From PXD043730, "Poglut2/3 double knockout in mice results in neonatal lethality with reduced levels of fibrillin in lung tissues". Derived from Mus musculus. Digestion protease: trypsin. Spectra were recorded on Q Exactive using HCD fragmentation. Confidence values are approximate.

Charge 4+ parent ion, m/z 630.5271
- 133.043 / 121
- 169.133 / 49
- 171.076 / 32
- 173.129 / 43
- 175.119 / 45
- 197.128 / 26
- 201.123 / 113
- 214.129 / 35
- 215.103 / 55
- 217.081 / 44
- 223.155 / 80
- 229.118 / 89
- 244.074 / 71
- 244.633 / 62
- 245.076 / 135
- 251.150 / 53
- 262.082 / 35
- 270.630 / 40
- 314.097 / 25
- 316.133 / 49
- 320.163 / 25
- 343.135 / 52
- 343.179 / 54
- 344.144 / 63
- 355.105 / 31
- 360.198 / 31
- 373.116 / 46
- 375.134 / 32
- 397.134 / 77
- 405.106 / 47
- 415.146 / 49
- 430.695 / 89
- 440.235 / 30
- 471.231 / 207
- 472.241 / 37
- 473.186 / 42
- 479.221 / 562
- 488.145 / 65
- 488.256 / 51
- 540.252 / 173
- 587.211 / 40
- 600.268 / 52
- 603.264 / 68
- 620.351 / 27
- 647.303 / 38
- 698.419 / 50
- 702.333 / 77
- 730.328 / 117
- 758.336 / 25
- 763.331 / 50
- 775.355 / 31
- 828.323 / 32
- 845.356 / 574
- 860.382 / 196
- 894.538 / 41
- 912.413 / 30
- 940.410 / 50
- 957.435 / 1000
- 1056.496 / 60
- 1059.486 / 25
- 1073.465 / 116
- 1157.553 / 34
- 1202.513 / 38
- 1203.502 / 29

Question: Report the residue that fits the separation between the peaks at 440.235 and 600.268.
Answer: gap=160.033; residue=cysteine (C) with carbamidomethylation; residue mass=160.031

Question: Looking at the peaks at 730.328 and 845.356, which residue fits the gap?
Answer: Between the peaks lies a gap of 115.028, matching aspartate (D), for which the residue mass is 115.027.

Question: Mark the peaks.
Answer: [(175.12, "y1 +R"), (440.24, "y3 +HQ"), (600.27, "y4 +C[Carbamidomethyl]"), (763.33, "y5 +Y"), (860.38, "y6 +P"), (430.70, "y6++"), (957.44, "y7 +P"), (479.22, "y7++"), (1056.50, "y8 +V"), (1157.55, "y9 +T"), (214.13, "b2 +RG"), (471.23, "b4 +EQ"), (316.13, "b5++ +C[Carbamidomethyl]"), (730.33, "b6 +V"), (845.36, "b7 +D"), (1073.47, "b9 +ID"), (1202.51, "b10 +E"), (940.41, "y7-NH3"), (828.32, "b7-NH3"), (702.33, "a6"), (169.13, "internal VP-CO"), (173.13, "internal TV-CO"), (197.13, "internal VP"), (201.12, "internal TV"), (215.10, "internal VD"), (217.08, "internal DE-CO"), (229.12, "internal DI"), (245.08, "internal DE"), (344.14, "internal DID"), (375.13, "internal C[Carbamidomethyl]VD"), (405.11, "internal DEC[Carbamidomethyl]"), (473.19, "internal DIDE"), (133.04, "Imm-C(cam)")]

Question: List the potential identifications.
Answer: RGEQC[Carbamidomethyl]VDIDEC[Carbamidomethyl]TVPPYC[Carbamidomethyl]HQR (prob. 99%)